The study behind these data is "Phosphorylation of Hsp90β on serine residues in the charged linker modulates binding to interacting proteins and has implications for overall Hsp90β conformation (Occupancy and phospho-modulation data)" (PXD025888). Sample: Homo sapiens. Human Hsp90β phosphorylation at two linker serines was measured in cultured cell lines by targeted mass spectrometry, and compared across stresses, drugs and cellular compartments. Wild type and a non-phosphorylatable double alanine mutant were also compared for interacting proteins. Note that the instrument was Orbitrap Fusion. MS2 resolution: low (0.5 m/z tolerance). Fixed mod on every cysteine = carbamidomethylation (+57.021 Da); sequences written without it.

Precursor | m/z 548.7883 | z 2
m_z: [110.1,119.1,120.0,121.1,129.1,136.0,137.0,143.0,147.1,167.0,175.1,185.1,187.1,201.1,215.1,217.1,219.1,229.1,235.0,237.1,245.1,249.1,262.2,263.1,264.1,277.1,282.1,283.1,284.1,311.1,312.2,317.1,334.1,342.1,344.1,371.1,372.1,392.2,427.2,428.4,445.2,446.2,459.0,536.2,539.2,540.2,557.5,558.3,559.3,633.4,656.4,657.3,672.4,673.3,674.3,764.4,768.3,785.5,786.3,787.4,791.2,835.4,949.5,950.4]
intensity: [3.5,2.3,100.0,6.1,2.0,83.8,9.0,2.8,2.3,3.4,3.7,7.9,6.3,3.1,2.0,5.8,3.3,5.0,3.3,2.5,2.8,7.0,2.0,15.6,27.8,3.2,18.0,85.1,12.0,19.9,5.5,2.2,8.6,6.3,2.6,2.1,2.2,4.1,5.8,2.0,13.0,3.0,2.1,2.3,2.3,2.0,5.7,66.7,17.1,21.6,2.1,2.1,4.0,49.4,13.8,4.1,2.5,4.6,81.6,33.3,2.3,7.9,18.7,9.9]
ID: FYLDLYPR[+10.0083] (confidence 99%)
Modified residues: a heavy SILAC label on R8; Formula: C48[13C]6H75N7[15N]4O13; Error: -0.7 ppm; Matched intensity: 65%; Precursor neutral mass: 1095.562 Da; Order taken from the database: none
What each peak is: 185.1 -> y1 | 282.1 -> y2 | 445.2 -> y3 | 558.3 -> y4 | 673.3 -> y5 | 786.3 -> y6 | 949.5 -> y7 | 311.1 -> b2 | 539.2 -> b4 | 167.0 -> y1-H2O | 264.1 -> y2-H2O | 427.2 -> y3-H2O | 656.4 -> y5-NH3 | 283.1 -> a2 | 136.0 -> imm. Y | 428.4 -> y3-H2O isotope | 446.2 -> y3 isotope | 559.3 -> y4 isotope | 674.3 -> y5 isotope | 787.4 -> y6 isotope | 950.4 -> y7 isotope